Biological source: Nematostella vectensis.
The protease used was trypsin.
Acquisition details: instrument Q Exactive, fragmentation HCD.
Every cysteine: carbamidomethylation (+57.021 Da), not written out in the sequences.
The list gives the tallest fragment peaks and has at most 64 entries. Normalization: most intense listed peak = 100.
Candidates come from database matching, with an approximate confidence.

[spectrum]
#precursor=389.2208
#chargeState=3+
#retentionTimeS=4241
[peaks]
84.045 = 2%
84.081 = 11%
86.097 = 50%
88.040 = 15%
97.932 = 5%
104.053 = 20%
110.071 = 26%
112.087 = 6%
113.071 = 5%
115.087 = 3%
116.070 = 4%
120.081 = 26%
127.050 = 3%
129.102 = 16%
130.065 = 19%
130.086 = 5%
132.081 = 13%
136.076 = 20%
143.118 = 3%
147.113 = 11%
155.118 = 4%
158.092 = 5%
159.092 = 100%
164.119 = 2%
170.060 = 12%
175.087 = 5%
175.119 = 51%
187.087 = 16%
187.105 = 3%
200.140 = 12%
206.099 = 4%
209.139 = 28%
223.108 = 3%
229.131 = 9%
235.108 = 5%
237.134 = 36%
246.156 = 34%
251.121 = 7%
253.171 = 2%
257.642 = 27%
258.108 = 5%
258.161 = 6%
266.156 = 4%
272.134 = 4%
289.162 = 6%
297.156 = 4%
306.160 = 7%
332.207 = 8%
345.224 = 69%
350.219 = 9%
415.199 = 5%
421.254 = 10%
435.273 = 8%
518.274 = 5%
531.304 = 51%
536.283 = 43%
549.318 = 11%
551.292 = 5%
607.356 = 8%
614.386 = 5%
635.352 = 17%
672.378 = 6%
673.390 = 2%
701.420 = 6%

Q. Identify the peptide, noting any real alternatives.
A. HVLADVWVAR, 0.99

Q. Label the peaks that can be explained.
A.
175.119  y1
246.156  y2
345.224  y3
531.304  y4
266.156  y4^2+
237.134  b2
350.219  b3
421.254  b4
536.283  b5
635.352  b6
158.092  y1-17
229.131  y2-17
257.642  y4-17^2+
332.207  b3-18
518.274  b5-18
209.139  a2
607.356  a6
86.097  L/I immonium
88.040  D immonium
110.071  H immonium
112.087  R-17 immonium
159.092  W immonium

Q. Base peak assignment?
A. m/z 159.092 is due to W immonium, that is, the immonium ion of tryptophan.

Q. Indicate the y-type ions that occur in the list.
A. y1, y2, y3 and y4.